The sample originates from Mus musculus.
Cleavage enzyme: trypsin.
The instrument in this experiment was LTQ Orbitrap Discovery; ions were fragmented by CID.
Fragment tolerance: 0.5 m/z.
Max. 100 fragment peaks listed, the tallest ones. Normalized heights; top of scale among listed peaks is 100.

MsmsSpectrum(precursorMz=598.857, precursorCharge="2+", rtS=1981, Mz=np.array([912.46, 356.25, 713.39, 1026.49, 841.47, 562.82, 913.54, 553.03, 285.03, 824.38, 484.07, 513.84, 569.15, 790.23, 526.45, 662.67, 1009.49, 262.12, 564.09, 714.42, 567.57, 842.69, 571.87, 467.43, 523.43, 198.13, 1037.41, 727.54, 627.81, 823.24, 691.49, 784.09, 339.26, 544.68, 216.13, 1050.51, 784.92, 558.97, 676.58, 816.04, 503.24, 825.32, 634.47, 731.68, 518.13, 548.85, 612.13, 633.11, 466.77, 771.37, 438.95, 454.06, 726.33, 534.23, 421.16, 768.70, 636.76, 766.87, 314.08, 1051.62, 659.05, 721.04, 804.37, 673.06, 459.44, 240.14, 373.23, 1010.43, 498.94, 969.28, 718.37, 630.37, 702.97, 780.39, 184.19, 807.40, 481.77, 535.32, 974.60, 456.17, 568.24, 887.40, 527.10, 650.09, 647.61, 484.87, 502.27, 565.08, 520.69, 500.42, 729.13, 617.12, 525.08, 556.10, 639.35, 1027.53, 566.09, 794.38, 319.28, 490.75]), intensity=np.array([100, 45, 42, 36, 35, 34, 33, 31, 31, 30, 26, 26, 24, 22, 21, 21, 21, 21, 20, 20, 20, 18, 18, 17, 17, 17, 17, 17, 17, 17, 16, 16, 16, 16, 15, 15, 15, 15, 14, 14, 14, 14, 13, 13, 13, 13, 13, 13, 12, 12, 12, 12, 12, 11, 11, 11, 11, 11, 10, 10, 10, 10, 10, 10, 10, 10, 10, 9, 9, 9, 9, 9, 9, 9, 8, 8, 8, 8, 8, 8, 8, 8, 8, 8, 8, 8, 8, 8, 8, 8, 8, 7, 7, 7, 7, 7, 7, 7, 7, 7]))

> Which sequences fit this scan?
[Carbamidomethyl]-INAQLPLKDK [strong]

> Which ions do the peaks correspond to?
262.12 (y2) | 503.24 (y4) | 713.39 (y6) | 841.47 (y7) | 421.16 (y7(2+)) | 912.46 (y8) | 1026.49 (y9) | 513.84 (y9(2+)) | 285.03 (b2) | 356.25 (b3) | 484.07 (b4) | 807.40 (b7) | 1050.51 (b9) | 824.38 (y7-NH3) | 1009.49 (y9-NH3) | 456.17 (a4) | 714.42 (y6 13C) | 825.32 (y7-NH3 13C) | 913.54 (y8 13C) | 1010.43 (y9-NH3 13C) | 1027.53 (y9 13C) | 1051.62 (b9 13C)

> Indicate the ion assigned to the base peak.
That peak, m/z 912.46, is y8: the last 8 residues (AQLPLKDK), charge 1+.

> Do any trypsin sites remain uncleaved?
1, after K8.